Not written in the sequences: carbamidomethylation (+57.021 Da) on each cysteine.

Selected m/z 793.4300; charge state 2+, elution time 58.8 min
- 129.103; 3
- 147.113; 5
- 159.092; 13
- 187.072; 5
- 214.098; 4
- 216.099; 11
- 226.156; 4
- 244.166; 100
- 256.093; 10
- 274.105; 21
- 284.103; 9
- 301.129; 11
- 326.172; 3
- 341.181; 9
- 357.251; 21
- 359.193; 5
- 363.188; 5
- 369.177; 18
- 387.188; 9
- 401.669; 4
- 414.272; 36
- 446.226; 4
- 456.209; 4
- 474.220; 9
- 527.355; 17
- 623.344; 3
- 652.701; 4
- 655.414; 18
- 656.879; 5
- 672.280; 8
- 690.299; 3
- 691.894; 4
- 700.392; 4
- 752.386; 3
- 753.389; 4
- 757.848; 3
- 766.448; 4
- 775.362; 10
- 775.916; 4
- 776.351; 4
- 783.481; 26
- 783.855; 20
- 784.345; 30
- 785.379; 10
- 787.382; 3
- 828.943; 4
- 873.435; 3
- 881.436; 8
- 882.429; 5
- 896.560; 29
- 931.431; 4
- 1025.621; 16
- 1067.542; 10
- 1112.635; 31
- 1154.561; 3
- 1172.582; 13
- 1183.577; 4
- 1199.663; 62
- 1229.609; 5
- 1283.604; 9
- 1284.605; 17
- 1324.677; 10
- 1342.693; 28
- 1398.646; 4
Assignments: 244.17 [y(2)], 1199.66 [y(11)], 414.27 [y(4)], 1112.64 [y(10)], 896.56 [y(8)], 1342.69 [b(13)], 783.48 [y(7)], 357.25 [y(3)], 274.11 [b(3)], 369.18 [b(4)-H2O], 655.41 [y(6)], 527.36 [y(5)], 1172.58 [b(11)], 256.09 [b(3)-H2O], 785.38 [b(8)-H2O], 1324.68 [b(13)-H2O], 474.22 [b(5)], 387.19 [b(4)], 672.28 [b(7)-H2O], 359.19 [a(4)], 187.07 [b(2)], 656.88 [y(12)++], 1229.61 [b(12)], 147.11 [y(1)], 931.43 [b(9)], 446.23 [a(5)], 456.21 [b(5)-H2O], 226.16 [y(2)-H2O], 700.39 [y(13)++], 766.45 [y(7)-NH3], 129.10 [y(1)-H2O], 1154.56 [b(11)-H2O], 690.30 [b(7)]
ID: GESLSSELQQLGLPK
Confidence in the match: very strong
Also possible: none
Elemental formula: C68H116N18O25
Precursor error: +6.0 ppm
Source protein: COMM domain-containing protein 4 (COMMD4, Q9H0A8)
Observed mass: 1584.845 Da
Order not fixed by the main ion series: G1-E2, S6-E7

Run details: The sample under study is from Homo sapiens. The fragmentation method was HCD.